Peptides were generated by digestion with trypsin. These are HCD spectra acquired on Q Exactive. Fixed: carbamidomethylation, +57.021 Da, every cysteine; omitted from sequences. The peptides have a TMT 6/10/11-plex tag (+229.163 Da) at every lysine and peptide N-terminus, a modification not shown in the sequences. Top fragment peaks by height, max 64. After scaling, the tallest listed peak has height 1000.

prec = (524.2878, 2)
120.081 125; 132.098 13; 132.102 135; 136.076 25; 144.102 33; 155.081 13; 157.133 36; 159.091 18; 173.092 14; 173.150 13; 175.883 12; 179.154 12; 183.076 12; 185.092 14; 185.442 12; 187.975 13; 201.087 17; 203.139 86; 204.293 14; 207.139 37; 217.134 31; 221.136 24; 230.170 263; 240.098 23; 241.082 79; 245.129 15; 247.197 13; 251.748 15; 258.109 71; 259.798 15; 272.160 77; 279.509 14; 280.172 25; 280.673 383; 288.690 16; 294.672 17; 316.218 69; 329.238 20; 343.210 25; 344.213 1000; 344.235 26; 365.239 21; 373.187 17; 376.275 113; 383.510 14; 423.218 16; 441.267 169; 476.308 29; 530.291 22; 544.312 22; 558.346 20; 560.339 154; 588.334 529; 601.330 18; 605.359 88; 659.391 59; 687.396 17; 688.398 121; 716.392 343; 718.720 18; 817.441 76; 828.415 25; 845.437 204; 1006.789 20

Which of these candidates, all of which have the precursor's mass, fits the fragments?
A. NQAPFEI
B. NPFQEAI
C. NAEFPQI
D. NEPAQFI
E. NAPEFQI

Answer: B, NPFQEAI.

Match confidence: near certain, 98%
Matched peaks:
Imm-F 120.08
y1+ 132.10
internal-EA-CO 173.09
internal-EA-H2O 183.08
internal-EA 201.09
y2+ 203.14
internal-PF-CO 217.13
whole tag 230.17
internal-QE-H2O 240.10
internal-PF 245.13
internal-QE 258.11
a1+ 316.22
b1+ 344.21
internal-PFQ 373.19
b2+ 441.27
a3+ 560.34
b3+ 588.33
a4+ 688.40
b4+ 716.39
a5+ 817.44
b5-NH3+ 828.42
b5+ 845.44